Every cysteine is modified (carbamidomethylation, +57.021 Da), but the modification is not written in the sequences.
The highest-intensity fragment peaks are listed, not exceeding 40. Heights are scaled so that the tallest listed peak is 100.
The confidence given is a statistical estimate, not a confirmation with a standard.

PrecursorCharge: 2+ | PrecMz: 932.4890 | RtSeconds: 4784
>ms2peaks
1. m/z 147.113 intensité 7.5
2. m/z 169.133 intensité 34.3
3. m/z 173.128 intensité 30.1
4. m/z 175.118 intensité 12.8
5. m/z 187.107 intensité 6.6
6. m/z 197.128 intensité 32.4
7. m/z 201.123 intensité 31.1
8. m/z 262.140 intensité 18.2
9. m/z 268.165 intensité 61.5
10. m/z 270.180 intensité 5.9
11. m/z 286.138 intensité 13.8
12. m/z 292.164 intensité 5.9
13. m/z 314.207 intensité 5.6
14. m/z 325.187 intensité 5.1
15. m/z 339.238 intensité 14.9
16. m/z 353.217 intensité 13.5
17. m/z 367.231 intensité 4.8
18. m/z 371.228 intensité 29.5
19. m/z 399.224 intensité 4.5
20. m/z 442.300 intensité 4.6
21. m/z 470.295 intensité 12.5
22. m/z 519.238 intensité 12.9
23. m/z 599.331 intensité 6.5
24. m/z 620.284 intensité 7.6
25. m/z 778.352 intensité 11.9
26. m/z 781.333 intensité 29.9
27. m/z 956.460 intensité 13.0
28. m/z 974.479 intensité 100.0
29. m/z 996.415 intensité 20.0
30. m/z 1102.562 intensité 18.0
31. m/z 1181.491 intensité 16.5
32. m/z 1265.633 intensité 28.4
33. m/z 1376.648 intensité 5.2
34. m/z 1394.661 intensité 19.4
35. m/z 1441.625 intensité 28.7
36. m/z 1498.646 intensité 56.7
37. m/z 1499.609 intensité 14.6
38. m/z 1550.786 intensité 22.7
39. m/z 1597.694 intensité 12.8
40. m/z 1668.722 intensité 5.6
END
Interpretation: SLIGVEYKPVSATGAEDK - 0.99
Modifications: none
Explained intensity: 64%
Backbone bonds with an ion: 12 of 17
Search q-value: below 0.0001
Identified fragments:
* 147.113 = y1
* 262.140 = y2
* 519.238 = y5
* 620.284 = y6
* 778.352 = y8
* 974.479 = y10
* 1102.562 = y11
* 1265.633 = y12
* 1394.661 = y13
* 1550.786 = y15
* 201.123 = b2
* 314.207 = b3
* 371.228 = b4
* 470.295 = b5
* 599.331 = b6
* 956.460 = y10-H2O
* 1376.648 = y13-H2O
* 353.217 = b4-H2O
* 173.128 = a2
* 442.300 = a5
* 169.133 = int(PV-CO)
* 187.107 = int(VS)
* 197.128 = int(PV)
* 270.180 = int(IGV)
* 286.138 = int(GVE)
* 292.164 = int(YK)
* 399.224 = int(IGVE)

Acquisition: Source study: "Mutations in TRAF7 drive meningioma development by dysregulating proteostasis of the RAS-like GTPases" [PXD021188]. Organism of origin: Homo sapiens. Experimental condition: material: primary meningeal cells; extract: tryptic digest, total proteome. Digestion: trypsin. The mass spectrometer used for acquisition was Q Exactive HF.